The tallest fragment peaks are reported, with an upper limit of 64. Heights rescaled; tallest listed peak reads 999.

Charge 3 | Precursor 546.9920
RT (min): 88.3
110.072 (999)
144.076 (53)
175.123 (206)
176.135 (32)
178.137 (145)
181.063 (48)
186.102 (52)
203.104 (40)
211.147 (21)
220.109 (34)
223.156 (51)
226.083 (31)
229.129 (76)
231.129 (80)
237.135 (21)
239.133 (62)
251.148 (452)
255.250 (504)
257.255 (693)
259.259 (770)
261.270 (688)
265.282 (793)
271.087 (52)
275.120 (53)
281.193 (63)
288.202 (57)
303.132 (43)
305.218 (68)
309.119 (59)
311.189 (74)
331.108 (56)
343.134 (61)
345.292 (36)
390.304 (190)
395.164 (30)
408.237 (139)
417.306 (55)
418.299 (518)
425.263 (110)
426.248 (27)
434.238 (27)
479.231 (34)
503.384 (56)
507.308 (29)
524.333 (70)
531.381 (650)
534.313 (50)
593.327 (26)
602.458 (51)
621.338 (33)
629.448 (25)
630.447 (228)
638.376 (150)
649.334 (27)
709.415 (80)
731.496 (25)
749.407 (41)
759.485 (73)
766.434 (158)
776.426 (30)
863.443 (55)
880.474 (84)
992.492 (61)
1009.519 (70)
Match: (+304.21)-LLVENGANVHIR
Confidence: almost certain, 99%
Elemental formula: C66[13C]7H124N20[15N]2O20; Precursor neutral mass: 1637.954 Da
Peak labels:
imm. H: 110.072
VH internal: 237.135
y2: 288.202
a1: 390.304
y3-17: 408.237
b1: 418.299
y3: 425.263
a2: 503.384
y4-17: 507.308
y4: 524.333
b2: 531.381
a3: 602.458
y5-17: 621.338
b3: 630.447
y5: 638.376
y6: 709.415
a4: 731.496
y7-17: 749.407
b4: 759.485
y7: 766.434
y8-17: 863.443
y8: 880.474
y9-17: 992.492
y9: 1009.519

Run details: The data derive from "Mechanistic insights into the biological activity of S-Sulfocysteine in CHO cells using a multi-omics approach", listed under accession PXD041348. The sample comes from Cricetulus griseus. The study examines how S-sulfocysteine, a cysteine derivative used in feeds, is taken up and metabolized by antibody-producing CHO-K1 GS cells during a fed-batch process. Cells fed cysteine or S-sulfocysteine were sampled over culture days for metabolomics and TMT-based proteomics. These runs are high-pH fractions of one TMT-multiplexed day-10 proteome sample. Sample details: run type: fraction series; strain: CHO-K1 GS; material: cells; extract: tryptic peptides, high pH reversed-phase fraction; fraction: fraction 3. Protein cleavage by trypsin. The experiment used timsTOF Pro as its mass spectrometer.